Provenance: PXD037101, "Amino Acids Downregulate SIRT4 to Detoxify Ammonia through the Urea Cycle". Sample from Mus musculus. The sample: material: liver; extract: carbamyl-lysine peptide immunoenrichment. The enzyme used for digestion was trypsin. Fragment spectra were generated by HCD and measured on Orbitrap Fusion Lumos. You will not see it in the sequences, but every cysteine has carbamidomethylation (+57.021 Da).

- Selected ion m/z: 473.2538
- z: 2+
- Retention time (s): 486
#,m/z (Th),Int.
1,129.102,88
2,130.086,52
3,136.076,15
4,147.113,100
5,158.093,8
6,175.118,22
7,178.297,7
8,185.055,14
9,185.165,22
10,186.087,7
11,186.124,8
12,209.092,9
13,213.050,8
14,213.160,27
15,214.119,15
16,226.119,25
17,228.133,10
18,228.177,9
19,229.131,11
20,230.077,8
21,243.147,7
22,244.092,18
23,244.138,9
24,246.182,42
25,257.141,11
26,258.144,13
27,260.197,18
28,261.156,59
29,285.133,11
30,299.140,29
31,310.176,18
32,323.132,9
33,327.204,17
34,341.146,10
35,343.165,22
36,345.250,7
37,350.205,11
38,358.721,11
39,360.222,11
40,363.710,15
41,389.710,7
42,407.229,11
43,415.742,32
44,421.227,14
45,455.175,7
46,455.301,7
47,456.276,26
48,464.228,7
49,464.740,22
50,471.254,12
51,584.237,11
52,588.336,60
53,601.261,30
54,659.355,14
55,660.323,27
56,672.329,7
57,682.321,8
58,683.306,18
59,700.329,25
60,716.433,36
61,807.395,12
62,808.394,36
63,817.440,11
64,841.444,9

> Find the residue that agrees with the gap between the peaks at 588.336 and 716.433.
They sit 128.097 apart, and that matches lysine (K) (residue mass 128.095).

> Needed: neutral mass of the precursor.
The calculation (m/z − 1.00728) × 2 returns 944.493 Da.

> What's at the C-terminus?
Lysine, written K.

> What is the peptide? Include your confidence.
1. DNKDQVVK 0.99

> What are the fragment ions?
147.113	y1+
129.102	y1-H2O+
588.336	y5+
130.086	y1-NH3+
246.182	y2+
716.433	y6+
415.742	y7++
601.261	b5+
700.329	b6+
343.165	int. DQV
464.740	parent-NH3++
683.306	b6-NH3+
244.092	int. DQ
327.204	int. QVV
471.254	int. KDQV
358.721	y6++
584.237	b5-NH3+
407.229	y7-NH3++
350.205	y6-NH3++
228.133	int. QV
341.146	b3-NH3+
230.077	b2+
213.050	b2-NH3+
682.321	b6-H2O+
455.301	y4-H2O+
672.329	a6+
243.147	int. NK
345.250	y3+

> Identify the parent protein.
2-hydroxyacyl-CoA lyase 2 (Ilvbl, Q8BU33), residues 592 to 599.

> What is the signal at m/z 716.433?
The signal at m/z 716.433 is annotated y6+: the last 6 residues (KDQVVK), charge 1+.

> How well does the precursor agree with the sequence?
The expected m/z is 473.2536, making the error +0.4 ppm.